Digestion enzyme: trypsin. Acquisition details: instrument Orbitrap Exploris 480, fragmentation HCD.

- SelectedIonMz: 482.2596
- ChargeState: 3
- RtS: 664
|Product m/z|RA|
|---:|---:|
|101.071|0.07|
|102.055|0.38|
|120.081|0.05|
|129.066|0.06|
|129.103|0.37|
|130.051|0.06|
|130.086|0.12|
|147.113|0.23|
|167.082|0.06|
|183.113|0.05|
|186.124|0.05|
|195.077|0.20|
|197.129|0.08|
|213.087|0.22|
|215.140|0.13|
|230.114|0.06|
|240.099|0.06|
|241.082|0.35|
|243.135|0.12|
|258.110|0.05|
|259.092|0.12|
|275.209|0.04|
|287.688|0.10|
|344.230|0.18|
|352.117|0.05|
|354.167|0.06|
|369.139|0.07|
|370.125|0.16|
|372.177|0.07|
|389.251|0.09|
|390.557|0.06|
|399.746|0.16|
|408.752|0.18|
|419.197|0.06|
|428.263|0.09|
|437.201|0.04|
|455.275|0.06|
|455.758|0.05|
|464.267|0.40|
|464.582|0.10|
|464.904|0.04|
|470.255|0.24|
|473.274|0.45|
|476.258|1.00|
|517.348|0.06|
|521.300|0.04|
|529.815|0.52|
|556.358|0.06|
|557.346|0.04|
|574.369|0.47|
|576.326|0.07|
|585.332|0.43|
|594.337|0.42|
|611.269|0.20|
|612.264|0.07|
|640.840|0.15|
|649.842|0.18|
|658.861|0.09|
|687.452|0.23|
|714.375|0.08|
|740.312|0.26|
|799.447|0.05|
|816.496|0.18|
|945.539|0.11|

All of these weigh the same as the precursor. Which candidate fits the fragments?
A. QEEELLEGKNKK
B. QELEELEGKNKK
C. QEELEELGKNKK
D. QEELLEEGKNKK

Selected: C, QEELEELGKNKK.

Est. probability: 99%
Interpreted peaks:
m/z 101.071: a1
m/z 102.055: imm. E
m/z 129.103: y1-H2O
m/z 130.086: y1-NH3
m/z 147.113: y1
m/z 186.124: GK internal
m/z 215.140: EL-CO internal
m/z 230.114: a2
m/z 240.099: b2-H2O
m/z 241.082: b2-NH3
m/z 243.135: EL internal
m/z 258.110: b2
m/z 259.092: EE internal
m/z 275.209: y2
m/z 287.688: y5++
m/z 344.230: y6++
m/z 354.167: EEL-H2O internal
m/z 369.139: b3-H2O
m/z 370.125: b3-NH3
m/z 372.177: EEL internal
m/z 389.251: y3
m/z 399.746: y7-H2O++
m/z 408.752: y7++
m/z 428.263: GKNK internal
m/z 464.267: y8-H2O++
m/z 473.274: y8++
m/z 476.258: parent-H2O+++
m/z 517.348: y4
m/z 521.300: y9-NH3++
m/z 529.815: y9++
m/z 557.346: y5-NH3
m/z 574.369: y5
m/z 585.332: y10-H2O++
m/z 594.337: y10++
m/z 611.269: b5-H2O
m/z 658.861: y11++
m/z 687.452: y6
m/z 740.312: b6-H2O
m/z 816.496: y7
m/z 945.539: y8